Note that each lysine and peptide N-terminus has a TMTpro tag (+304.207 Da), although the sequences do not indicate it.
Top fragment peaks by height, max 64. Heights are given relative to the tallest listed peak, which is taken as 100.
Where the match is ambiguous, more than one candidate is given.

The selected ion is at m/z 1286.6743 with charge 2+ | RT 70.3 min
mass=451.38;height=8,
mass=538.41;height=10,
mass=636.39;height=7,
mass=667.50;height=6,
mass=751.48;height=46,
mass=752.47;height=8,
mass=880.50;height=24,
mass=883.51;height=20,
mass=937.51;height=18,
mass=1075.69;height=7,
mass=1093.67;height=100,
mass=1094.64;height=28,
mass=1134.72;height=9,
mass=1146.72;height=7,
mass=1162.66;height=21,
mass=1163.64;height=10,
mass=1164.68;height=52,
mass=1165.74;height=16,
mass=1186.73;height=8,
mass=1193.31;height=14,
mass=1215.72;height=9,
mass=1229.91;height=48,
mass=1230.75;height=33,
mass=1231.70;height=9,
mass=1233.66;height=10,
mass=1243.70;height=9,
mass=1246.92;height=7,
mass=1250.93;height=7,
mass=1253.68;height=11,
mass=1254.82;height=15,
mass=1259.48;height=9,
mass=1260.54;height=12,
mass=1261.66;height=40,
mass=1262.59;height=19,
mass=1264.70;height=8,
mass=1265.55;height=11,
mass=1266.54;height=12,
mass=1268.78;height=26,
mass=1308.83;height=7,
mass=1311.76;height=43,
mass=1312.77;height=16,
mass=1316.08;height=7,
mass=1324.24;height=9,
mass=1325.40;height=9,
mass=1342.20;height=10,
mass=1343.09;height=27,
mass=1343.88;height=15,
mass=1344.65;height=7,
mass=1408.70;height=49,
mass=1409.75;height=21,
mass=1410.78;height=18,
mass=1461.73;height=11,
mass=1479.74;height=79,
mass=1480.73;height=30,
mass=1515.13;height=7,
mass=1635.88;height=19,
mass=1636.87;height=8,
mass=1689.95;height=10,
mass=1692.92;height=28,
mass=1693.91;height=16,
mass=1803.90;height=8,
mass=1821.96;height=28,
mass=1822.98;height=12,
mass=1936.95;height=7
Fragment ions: 451.38 [y(1)] | 538.41 [y(2)] | 636.39 [b(3)] | 667.50 [y(3)] | 751.48 [b(4)] | 752.47 [b(4) iso1] | 880.50 [b(5)] | 883.51 [y(5)] | 937.51 [b(6)] | 1075.69 [y(7)-H2O] | 1093.67 [y(7)] | 1094.64 [y(7) iso1] | 1146.72 [y(8)-H2O] | 1162.66 [b(8)] | 1163.64 [b(8) iso1] | 1164.68 [y(8)] | 1165.74 [y(8) iso1] | 1233.66 [a(9)] | 1243.70 [b(9)-H2O] | 1261.66 [b(9)] | 1262.59 [b(9) iso1] | 1311.76 [y(9)] | 1312.77 [y(9) iso1] | 1408.70 [b(10)] | 1409.75 [b(10) iso1] | 1410.78 [y(10)] | 1461.73 [b(11)-H2O] | 1479.74 [b(11)] | 1480.73 [b(11) iso1] | 1635.88 [y(12)] | 1636.87 [y(12) iso1] | 1689.95 [b(13)] | 1692.92 [y(13)] | 1693.91 [y(13) iso1] | 1803.90 [y(14)-H2O] | 1821.96 [y(14)] | 1822.98 [y(14) iso1] | 1936.95 [y(15)]
Leading candidate: TVMDEGPQVFAPLSEESK, probability 99%
Theoretical neutral mass: 2571.3388 Da | Share of listed intensity explained: 72% | Cleavages seen: 12 of 17 | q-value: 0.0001 | Protein's organism: Homo sapiens

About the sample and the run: Organism: Homo sapiens. The sample: strain: HEK293T; material: cultured cells; extract: AHA-labelled newly synthesized proteins, streptavidin enrichment. Cleavage enzyme: trypsin. Instrument: Orbitrap Fusion Lumos; fragmentation: CID. Expect fragment mass errors of up to 0.5 m/z.